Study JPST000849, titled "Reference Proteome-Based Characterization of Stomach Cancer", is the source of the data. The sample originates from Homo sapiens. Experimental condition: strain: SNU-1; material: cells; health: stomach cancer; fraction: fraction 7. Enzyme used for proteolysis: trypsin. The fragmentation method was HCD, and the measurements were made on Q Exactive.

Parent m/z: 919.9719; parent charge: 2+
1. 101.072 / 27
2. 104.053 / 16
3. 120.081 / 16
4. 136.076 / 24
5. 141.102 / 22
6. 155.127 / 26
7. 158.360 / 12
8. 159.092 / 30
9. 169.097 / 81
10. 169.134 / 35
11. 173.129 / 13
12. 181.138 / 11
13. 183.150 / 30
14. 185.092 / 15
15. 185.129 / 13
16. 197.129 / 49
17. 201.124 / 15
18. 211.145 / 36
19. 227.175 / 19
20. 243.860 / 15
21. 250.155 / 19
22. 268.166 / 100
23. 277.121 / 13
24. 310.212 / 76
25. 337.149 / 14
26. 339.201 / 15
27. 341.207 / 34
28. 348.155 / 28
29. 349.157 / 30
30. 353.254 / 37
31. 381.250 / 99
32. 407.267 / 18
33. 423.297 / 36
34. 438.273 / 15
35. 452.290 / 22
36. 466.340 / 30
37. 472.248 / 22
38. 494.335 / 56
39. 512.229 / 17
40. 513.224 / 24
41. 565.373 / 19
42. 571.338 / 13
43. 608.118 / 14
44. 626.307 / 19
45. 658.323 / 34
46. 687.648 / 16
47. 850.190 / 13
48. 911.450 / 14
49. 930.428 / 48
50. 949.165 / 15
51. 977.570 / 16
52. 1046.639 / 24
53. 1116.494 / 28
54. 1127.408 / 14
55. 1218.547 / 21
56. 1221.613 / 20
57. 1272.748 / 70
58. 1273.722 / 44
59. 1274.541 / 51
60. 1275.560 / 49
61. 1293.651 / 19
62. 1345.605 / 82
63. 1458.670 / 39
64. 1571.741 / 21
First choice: APVLLAGTADGNTWMWK[Label:13C(6)15N(2)]
Reliability: 0.99
Calculated mass: 1837.9276 Da
Precursor mass error: +0.9 ppm
Matched intensity: 54%
Cleavages seen: 11 of 16
From protein: Angio-associated migratory cell protein (AAMP, Q13685)
Protein positions: 186-202
Taxon: Homo sapiens
Fragment matches:
268.17	b3
381.25	b4
1345.61	y12
169.10	b2
310.21	internal PVL
494.34	b5
197.13	internal PV
930.43	y7
353.25	a4
423.30	internal PVLL
169.13	internal PV-CO
658.32	y4
341.21	y2
466.34	a5
159.09	imm W
1116.49	y9
155.13	y1
141.10	a2
472.25	y3
227.18	internal LL
250.16	b3-H2O
565.37	b6
104.05	imm M
911.45	precursor-NH3^2+
185.13	internal LA